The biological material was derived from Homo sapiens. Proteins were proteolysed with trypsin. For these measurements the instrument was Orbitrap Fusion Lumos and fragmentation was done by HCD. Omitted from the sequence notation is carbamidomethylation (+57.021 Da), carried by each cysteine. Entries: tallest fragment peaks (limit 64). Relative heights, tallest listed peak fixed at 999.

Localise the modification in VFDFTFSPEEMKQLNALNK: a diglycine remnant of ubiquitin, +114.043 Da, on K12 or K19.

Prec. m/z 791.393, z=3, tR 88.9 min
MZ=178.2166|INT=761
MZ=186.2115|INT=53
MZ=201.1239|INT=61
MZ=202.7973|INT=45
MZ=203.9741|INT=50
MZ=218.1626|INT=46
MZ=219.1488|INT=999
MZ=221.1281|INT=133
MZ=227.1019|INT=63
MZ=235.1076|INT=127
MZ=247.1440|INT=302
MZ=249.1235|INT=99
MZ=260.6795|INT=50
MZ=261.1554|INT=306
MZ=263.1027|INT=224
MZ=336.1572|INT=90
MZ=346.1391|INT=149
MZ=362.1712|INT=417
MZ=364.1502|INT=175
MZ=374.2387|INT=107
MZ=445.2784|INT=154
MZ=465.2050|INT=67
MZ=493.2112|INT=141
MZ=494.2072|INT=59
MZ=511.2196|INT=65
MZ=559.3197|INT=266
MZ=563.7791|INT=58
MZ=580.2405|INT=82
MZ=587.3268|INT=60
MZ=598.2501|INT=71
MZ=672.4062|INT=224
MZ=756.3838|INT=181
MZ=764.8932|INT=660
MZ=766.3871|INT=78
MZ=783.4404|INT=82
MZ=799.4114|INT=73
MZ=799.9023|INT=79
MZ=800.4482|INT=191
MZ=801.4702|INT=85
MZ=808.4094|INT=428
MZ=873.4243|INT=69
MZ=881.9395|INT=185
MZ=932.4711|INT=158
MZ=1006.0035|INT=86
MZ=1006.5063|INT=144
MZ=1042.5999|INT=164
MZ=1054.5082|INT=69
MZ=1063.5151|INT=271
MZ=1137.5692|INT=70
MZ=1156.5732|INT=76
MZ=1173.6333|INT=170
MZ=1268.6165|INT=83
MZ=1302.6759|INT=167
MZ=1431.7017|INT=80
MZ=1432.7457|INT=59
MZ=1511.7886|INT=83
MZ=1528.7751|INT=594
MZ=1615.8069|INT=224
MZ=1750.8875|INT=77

Placement on K12 fits y3 at 374.2387, y4 at 445.2784 and y6 at 672.4062; placement on K19 does not. The modification is placed on K12, which gives VFDFTFSPEEMK(gg)QLNALNK.

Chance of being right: 99%
Labelled peaks:
ion	m/z
a2	219.1488
int. FT-CO	221.1281
int. PE	227.1019
int. FS	235.1076
b2	247.1440
int. FT	249.1235
y2	261.1554
int. FD	263.1027
int. TFS	336.1572
int. DFT-H2O	346.1391
b3	362.1712
int. DFT	364.1502
y3	374.2387
y4	445.2784
int. FDFT	511.2196
y5	559.3197
y9(2+)	587.3268
y6	672.4062
y12-NH3(2+)	756.3838
y12(2+)	764.8932
y7-NH3	783.4404
y13-H2O(2+)	799.4114
y13-NH3(2+)	799.9023
y13(2+)	808.4094
y14-NH3(2+)	873.4243
y14(2+)	881.9395
y15(2+)	932.4711
y16(2+)	1006.0035
y16(2+) isotope	1006.5063
y8	1042.5999
y17-H2O(2+)	1054.5082
y17(2+)	1063.5151
y9	1173.6333
y10	1302.6759
y12	1528.7751
y13	1615.8069